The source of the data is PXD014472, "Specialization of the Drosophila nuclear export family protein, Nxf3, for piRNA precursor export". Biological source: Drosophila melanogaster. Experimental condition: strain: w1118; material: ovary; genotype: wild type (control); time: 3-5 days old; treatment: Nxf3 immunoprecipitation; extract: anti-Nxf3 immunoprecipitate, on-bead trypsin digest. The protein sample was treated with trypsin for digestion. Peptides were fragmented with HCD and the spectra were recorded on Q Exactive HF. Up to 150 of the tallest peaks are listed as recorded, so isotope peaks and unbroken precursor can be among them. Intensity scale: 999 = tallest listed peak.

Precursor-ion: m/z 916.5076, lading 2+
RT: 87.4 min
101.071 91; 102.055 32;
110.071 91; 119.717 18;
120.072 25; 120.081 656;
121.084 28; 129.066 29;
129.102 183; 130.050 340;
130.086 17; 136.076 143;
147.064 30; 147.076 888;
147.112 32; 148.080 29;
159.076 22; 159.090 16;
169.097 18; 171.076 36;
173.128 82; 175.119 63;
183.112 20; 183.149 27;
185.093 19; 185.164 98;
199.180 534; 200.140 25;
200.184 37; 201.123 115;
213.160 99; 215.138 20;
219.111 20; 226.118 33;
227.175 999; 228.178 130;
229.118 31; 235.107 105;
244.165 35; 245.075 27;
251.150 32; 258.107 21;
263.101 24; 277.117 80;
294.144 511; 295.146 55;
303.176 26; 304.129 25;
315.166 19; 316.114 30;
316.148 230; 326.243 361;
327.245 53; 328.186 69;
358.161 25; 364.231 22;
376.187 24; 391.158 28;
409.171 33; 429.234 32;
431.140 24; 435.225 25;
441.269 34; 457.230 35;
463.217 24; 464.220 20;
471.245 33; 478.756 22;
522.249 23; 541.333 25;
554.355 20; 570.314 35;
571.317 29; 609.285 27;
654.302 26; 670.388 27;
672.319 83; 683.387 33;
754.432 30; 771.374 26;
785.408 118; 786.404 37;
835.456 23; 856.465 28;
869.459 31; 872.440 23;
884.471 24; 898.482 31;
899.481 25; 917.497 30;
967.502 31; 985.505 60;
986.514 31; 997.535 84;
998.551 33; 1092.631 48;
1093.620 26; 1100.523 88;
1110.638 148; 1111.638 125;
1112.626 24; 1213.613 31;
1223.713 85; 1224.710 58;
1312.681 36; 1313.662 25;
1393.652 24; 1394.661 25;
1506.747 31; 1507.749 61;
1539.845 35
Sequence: ILVLDEADKLLSLDFQ
Chance of being right: 0.99
Could also be: none
Modifications: none | Elemental formula: C84H138N18O27 | Monoisotopic mass: 1830.9979 Da | Species: Drosophila melanogaster | Stretches of unproven order: L4-D5, E6-A7, S12-L13
Peak identities: 227.175 is b2 | 147.076 is y1 | 120.081 is immonium F | 199.180 is a2 | 294.144 is y2 | 326.243 is b3 | 130.050 is y1-17 | 316.148 is internal SLD | 1110.638 is b10 | 228.178 is b2 iso1 | 1111.638 is b10 iso1 | 201.123 is internal LS | 235.107 is internal DF-28 | 213.160 is internal LV | 185.164 is internal LV-28 | 101.071 is immonium Q | 1223.713 is b11 | 173.128 is internal LS-28 | 277.117 is y2-17 | 328.186 is internal VLD | 1224.710 is b11 iso1 | 295.146 is y2 iso1 | 327.245 is b3 iso1 | 1092.631 is b10-18 | 200.184 is a2 iso1 | 457.230 is internal VLDE | 441.269 is internal LVLD | 409.171 is y3 | 429.234 is internal LSLD | 102.055 is immonium E | 229.118 is internal LD | 869.459 is b8 | 754.432 is b7 | 316.114 is internal DEA | 129.066 is y1-18 | 148.080 is y1 iso1 | 121.084 is immonium F iso1 | 391.158 is y3-18 | 245.075 is internal DE | 609.285 is y5 | 1093.620 is b10-17 | 358.161 is internal LDE | 376.187 is internal LDF | 431.140 is internal DEAD | 263.101 is internal DF | 463.217 is internal SLDF | 835.456 is y7 | 183.112 is internal LS-18 | 554.355 is b5 | 315.166 is internal ADK